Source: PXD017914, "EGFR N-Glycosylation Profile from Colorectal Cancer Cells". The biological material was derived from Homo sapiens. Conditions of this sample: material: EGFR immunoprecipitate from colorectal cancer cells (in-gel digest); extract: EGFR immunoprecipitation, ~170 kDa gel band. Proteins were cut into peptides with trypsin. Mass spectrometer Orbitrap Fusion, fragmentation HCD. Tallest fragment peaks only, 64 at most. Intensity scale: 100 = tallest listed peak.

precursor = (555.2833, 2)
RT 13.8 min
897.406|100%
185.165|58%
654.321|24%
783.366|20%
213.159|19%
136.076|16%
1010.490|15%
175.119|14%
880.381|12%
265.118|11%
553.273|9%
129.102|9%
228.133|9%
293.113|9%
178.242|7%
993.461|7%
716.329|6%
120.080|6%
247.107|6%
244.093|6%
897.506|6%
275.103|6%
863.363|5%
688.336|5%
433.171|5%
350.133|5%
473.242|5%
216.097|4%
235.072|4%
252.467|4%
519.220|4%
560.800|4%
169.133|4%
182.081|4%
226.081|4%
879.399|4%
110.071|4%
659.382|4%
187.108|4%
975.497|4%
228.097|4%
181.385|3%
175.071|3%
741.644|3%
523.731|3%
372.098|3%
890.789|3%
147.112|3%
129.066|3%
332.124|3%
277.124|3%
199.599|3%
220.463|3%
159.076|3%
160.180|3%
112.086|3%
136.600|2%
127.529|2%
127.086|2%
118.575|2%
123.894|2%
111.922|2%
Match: VLNETRSQY - high
PTMs: none | Molecular formula: C47H76N14O17 | Calculated monoisotopic mass: 1108.5513 Da | Precursor error: +0.7 ppm | Measured neutral mass: 1108.552 Da | Order not fixed by the main ion series: R6-Q8
Ion assignments:
112.086,Imm-R-17
136.076,Imm-Y
182.081,y1
185.165,a2
213.159,b2
216.097,internal SQ
226.081,internal NE-18
228.133,internal LN
244.093,internal NE
293.113,y2-17
553.273,y4
654.321,y5
783.366,y6
879.399,y7-18
880.381,y7-17
897.406,y7
993.461,y8-17
1010.490,y8